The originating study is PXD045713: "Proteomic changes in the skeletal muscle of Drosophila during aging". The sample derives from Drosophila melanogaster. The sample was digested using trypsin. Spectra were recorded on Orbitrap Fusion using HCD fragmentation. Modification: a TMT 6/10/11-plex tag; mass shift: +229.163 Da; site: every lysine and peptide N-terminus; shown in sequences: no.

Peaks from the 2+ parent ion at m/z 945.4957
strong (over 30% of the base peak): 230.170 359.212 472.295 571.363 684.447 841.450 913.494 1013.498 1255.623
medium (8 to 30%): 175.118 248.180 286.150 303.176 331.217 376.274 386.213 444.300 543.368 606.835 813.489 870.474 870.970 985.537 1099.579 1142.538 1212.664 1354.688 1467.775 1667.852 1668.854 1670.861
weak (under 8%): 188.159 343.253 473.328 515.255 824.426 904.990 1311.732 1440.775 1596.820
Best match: ELVLEGDNLVEM(+15.99)QR
Conf.: 0.99
Mods: oxidation on M12
Chemical formula: C77[13C]4H137N20[15N]O28S
Calculated monoisotopic mass: 1888.9767 Da
Error: +0.1 ppm
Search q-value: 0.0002
Order not shown by the fragments: G6-D7
Interpreted peaks: y1 = 175.118, tag ion = 230.170, y2-NH3 = 286.150, y2 = 303.176, a1 = 331.217, b1 = 359.212, y3-CH4SO = 386.213, a2 = 444.300, b2 = 472.295, y4-CH4SO = 515.255, a3 = 543.368, b3 = 571.363, b4 = 684.447, b5 = 813.489, y7-CH4SO = 841.450, precursor-CH4SO 2+ = 913.494, b7 = 985.537, y9-CH4SO = 1013.498, b8 = 1099.579, y10-CH4SO = 1142.538, b9 = 1212.664, y11-CH4SO = 1255.623, b10 = 1311.732, y12-CH4SO = 1354.688, b11 = 1440.775, y13-CH4SO = 1467.775